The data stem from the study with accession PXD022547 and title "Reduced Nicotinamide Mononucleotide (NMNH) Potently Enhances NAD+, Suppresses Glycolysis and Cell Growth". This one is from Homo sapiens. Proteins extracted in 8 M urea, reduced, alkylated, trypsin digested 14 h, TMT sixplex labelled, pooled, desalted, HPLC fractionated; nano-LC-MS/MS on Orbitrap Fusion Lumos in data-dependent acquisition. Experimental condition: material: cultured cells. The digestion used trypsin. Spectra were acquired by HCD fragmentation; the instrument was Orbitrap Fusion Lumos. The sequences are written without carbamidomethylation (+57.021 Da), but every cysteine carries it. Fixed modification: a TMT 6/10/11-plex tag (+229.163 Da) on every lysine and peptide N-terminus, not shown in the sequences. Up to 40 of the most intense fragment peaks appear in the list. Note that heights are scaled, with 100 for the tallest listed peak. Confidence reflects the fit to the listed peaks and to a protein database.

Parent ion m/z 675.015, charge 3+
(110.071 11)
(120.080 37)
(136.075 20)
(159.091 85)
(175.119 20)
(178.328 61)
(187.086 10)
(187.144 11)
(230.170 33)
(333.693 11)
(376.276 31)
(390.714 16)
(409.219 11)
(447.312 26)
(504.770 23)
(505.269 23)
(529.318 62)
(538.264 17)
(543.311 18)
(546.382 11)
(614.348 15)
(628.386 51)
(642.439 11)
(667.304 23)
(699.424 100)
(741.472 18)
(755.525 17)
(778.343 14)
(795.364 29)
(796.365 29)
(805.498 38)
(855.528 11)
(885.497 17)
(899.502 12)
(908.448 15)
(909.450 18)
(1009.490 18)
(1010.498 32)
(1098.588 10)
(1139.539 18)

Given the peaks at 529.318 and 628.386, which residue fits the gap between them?
The two peaks differ by 99.068; this matches valine (V), residue mass 99.068.

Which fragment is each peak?
F immonium = 120.08; W immonium = 159.09; y1 = 175.12; whole tag = 230.17; y3 = 409.22; b3 = 529.32; y4 = 538.26; b4 = 628.39; y5 = 667.30; b5 = 699.42; y6-NH3 = 778.34; y6 = 795.36; y6 13C = 796.37; b6 = 885.50; y7 = 908.45; y8 = 1009.49

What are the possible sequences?
AVEVAWETLQEEFSR
How sure: 99%

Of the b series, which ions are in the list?
b3, b4, b5 and b6.

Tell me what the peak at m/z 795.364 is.
The peak at m/z 795.364 is the ion y6, which here means the last 6 residues (QEEFSR), charge 1+.

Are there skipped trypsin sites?
None.

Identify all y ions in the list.
y1, y3, y4, y5, y6, y7 and y8.